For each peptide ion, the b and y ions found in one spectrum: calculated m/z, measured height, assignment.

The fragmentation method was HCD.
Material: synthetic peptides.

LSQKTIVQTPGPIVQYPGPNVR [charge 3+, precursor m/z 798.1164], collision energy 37
175.119 9 y1
201.123 3 b2
243.145 1 y4++
274.187 3 y2
320.182 8 y6++
329.182 4 b3
388.230 1 y3
457.277 4 b4
485.283 7 y4
500.295 1 b9++
542.305 13 y5
558.325 8 b5
620.346 1 y11++
625.859 1 b12++
639.357 100 y6
671.409 7 b6
697.383 2 y13++
770.477 6 b7
802.421 31 y7
898.536 3 b8
930.479 30 y8
999.583 4 b9
1029.548 27 y9
1142.632 4 y10
1153.658 4 b11
1239.684 8 y11
1296.706 8 y12
1393.759 11 y13
1494.806 1 y14

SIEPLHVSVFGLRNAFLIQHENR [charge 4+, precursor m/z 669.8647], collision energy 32
175.119 9 y1
201.123 100 b2
278.135 14 y4++
289.162 28 y2
330.166 13 b3
398.707 9 y6++
418.204 27 y3
555.263 73 y4
634.343 12 y16+++
667.366 27 y17+++
683.322 48 y5
713.052 88 y18+++
750.747 24 y19+++
775.428 19 b14++
776.430 28 b7
783.098 63 y20+++
784.426 19 y13++
796.406 19 y6
810.946 19 b15++
826.112 13 y21+++
857.960 13 y14++
884.481 33 b16++
907.495 14 y15++
909.490 11 y7
941.023 24 b17++
951.011 89 y16++
1000.545 43 y17++

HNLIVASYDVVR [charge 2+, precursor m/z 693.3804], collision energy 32
175.119 37 y1
252.109 100 b2
365.193 55 b3
373.256 25 y3
478.277 32 b4
577.346 9 b5
738.378 20 y6
809.415 55 y7
908.484 94 y8
1021.568 78 y9
1134.652 84 y10
1248.695 66 y11

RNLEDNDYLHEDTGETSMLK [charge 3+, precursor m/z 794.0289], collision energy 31
147.113 48 y1
260.197 33 y2
391.237 8 y3
429.191 8 b7++
478.269 7 y4
513.278 11 b4
579.317 14 y5
624.282 79 y11++
628.305 37 b5
635.794 47 b10++
680.824 8 y12++
700.315 36 b11++
742.348 8 b6
757.829 36 b12++
762.356 22 y13++
765.381 12 y7
808.353 15 b13++
836.864 19 b14++
857.375 100 b7
866.429 25 y8
876.891 4 y15++
901.385 35 b15++
934.404 4 y16++
951.909 20 b16++
981.456 44 y9
995.425 32 b17++
1020.438 55 b8
1060.945 14 b18++
1110.498 51 y10
1112.489 13 y19++
1117.487 8 b19++
1133.522 91 b9
1247.557 34 y11
1270.581 7 b10

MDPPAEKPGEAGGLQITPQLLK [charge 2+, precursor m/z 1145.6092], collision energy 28
147.113 1 y1
247.075 1 b2
260.197 1 y2
344.127 1 b3
373.281 1 y3
441.180 1 b4
512.217 1 b5
598.392 8 y5
641.260 4 b6
699.440 3 y6
761.435 1 y15++
769.355 1 b7
812.524 1 y7
825.483 3 y16++
846.917 1 b17++
890.004 1 y17++
925.523 1 y18++
940.583 1 y8
974.049 2 y19++
1016.014 1 b20++
1022.576 100 y20++
1072.556 1 b21++
1080.089 1 y21++
1167.710 1 y11
1180.530 1 b12
1238.747 1 y12
1350.636 1 b14
1424.811 1 y14
1521.864 13 y15
1591.778 1 b16
1649.958 2 y16
1692.826 2 b17

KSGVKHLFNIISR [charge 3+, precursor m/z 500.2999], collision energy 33
175.119 19 y1
216.134 3 b2
244.663 1 y4++
262.151 10 y2
273.156 1 b3
319.193 3 b6++
372.224 4 b4
375.235 25 y3
375.735 8 b7++
431.761 1 y7++
449.269 5 b8++
488.319 16 y4
500.319 100 b5
562.832 3 b10++
564.338 11 y9++
602.362 42 y5
613.872 2 y10++
619.374 7 b11++
637.378 3 b6
642.383 12 y11++
685.899 56 y12++
749.430 48 y6
862.515 24 y7
897.531 1 b8
999.573 20 y8
1127.668 2 y9

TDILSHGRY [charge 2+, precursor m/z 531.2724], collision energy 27
182.081 3 y1
217.082 28 b2
266.635 3 y4++
310.151 8 y5++
330.166 49 b3
334.174 1 b6++
338.182 1 y2
366.693 17 y6++
395.204 17 y3
423.235 47 y7++
440.735 8 b8++
443.250 8 b4
480.749 16 y8++
530.282 4 b5
532.263 34 y4
619.295 100 y5
667.341 2 b6
724.362 1 b7
732.379 66 y6
845.463 18 y7
960.490 3 y8

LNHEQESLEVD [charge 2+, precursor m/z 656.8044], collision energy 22
134.045 5 y1
233.113 45 y2
362.156 8 y3
419.688 2 b7++
476.230 10 b8++
494.236 2 b4
540.751 88 b9++
590.286 45 b10++
622.294 4 b5
751.337 8 b6
838.369 9 b7
951.453 22 b8
1080.496 100 b9

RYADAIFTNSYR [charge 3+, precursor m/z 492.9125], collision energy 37
175.119 14 y1
289.140 1 b5++
320.172 1 b2
320.656 1 y5++
338.182 5 y2
391.209 3 b3
425.214 12 y3
506.236 100 b4
539.257 31 y4
577.273 84 b5
640.305 43 y5
690.357 34 b6
787.373 34 y6
837.425 4 b7
900.457 1 y7

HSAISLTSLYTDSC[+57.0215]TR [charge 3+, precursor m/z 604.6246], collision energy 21
175.119 2 y1
276.167 2 y2
355.695 6 b7++
370.156 9 y6++
399.211 9 b8++
409.219 2 b4
436.197 6 y3
451.687 23 y7++
455.753 16 b9++
496.251 5 b5
508.229 7 y8++
523.229 18 y4
537.285 23 b10++
551.745 3 y9++
587.809 17 b11++
609.336 10 b6
638.256 44 y5
688.838 2 b13++
710.383 9 b7
739.304 93 y6
797.415 29 b8
902.367 100 y7
910.499 35 b9
1015.451 7 y8
1073.563 6 b10
1102.483 7 y9

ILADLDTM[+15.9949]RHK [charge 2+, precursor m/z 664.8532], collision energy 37
147.113 14 y1
227.175 100 b2
284.172 9 y2
298.213 6 b3
344.682 4 y5++
402.195 4 y6++
413.239 17 b4
440.273 11 y3
458.737 11 y7++
516.251 7 y8++
551.769 17 y9++
587.308 6 y4
608.311 16 y10++
688.356 26 y5
803.383 28 y6
916.467 16 y7
1031.494 18 y8
1102.531 33 y9
1215.615 6 y10